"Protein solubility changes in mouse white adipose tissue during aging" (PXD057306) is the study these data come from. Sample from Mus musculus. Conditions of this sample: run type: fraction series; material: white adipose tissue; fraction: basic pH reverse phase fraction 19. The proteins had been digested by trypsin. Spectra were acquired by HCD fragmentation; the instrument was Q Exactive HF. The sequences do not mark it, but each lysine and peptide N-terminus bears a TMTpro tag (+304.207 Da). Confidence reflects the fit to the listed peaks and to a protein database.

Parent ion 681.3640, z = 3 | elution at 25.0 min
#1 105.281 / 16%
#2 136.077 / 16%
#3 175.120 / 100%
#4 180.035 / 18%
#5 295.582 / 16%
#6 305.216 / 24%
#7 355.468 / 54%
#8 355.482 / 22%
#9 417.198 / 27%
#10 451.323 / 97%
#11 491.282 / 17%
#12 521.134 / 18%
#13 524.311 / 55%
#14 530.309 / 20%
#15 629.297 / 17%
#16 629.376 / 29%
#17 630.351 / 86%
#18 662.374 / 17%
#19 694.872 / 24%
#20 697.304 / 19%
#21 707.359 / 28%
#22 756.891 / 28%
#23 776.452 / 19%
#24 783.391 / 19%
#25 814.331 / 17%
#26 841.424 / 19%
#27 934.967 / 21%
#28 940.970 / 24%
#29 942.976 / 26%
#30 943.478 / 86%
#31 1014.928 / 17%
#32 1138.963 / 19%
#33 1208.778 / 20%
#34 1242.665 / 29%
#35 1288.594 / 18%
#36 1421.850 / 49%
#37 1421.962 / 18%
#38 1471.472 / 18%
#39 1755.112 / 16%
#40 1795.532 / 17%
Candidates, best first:
1) GYEEPDRYVVVGAQR, high
Mods: only the fixed ones | Molecular formula: C84[13C]7H141N23[15N]2O28 | Theoretical neutral mass: 2041.0553 Da | Precursor mass error: +7.3 ppm | Cleavages seen: 6 of 14 | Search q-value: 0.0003 | Protein's organism: Mus musculus | Precursor neutral mass: 2041.070 Da | Order taken from the database: G1-E3, P5-D6, R7-V9, V11-Q14
Fragment ions: y1 at 175.120; y5 at 530.309; y6 at 629.376; y9^2 at 524.311; y11^2 at 630.351; y12^2 at 694.872; b4 at 783.391; b9^2 at 707.359; b10^2 at 756.891; y11-17 at 1242.665; Y immonium at 136.077; tag ion at 305.216